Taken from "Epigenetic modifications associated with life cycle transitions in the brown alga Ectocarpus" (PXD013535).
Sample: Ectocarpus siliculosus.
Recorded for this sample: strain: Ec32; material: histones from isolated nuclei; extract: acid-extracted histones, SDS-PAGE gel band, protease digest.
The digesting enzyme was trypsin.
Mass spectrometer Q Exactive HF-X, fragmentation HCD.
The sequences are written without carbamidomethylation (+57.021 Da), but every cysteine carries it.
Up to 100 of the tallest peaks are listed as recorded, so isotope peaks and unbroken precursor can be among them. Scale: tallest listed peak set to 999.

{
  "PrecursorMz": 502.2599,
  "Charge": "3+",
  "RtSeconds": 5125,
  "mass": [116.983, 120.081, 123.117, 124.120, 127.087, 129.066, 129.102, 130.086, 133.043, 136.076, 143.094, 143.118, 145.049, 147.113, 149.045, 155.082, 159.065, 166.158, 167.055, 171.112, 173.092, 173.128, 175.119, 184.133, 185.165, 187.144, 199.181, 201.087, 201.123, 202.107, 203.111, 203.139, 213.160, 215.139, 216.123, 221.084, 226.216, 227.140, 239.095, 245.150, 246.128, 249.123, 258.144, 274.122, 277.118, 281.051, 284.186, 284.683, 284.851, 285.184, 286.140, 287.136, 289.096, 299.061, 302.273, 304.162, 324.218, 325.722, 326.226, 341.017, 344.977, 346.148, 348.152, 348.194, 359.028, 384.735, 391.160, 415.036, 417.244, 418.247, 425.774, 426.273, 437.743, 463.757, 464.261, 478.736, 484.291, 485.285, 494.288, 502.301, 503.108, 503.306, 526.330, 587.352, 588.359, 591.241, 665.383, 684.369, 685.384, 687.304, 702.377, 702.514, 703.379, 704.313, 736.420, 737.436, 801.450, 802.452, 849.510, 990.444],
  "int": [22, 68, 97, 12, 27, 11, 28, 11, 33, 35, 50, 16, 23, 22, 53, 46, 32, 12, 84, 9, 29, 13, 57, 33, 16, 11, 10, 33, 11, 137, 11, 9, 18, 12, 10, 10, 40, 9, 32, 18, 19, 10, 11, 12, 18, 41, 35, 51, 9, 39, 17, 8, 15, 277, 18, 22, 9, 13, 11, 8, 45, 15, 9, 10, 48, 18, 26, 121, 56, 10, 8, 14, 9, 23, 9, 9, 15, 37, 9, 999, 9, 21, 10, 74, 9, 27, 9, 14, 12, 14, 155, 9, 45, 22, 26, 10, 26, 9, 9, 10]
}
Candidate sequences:
1) AEFENLVDGLIER - 99%
Formula: C66H105N17O23; Calculated monoisotopic mass: 1503.7569 Da; Mass error: +0.6 ppm; Matched intensity: 18%; Bond coverage: 9 of 12; Source protein: Heat shock protein 70 (Hsp, D8LBY7); Protein positions: 343-355; Organism: Ectocarpus siliculosus; Neutral mass: 1503.758 Da; Stretches of unproven order: A1-E2, E4-N5, G9-L10
Ion assignments:
m/z 120.081: immonium F
m/z 173.092: a2
m/z 175.119: y1
m/z 201.087: b2
m/z 286.140: int(DGL)
m/z 287.136: y2-NH3
m/z 304.162: y2
m/z 348.152: b3
m/z 391.160: int(FEN)
m/z 417.244: y3
m/z 418.247: y3 isotope
m/z 587.352: y5
m/z 588.359: y5 isotope
m/z 591.241: b5
m/z 684.369: y6-H2O
m/z 687.304: b6-NH3
m/z 702.377: y6
m/z 703.379: y6 isotope
m/z 801.450: y7
m/z 802.452: y7 isotope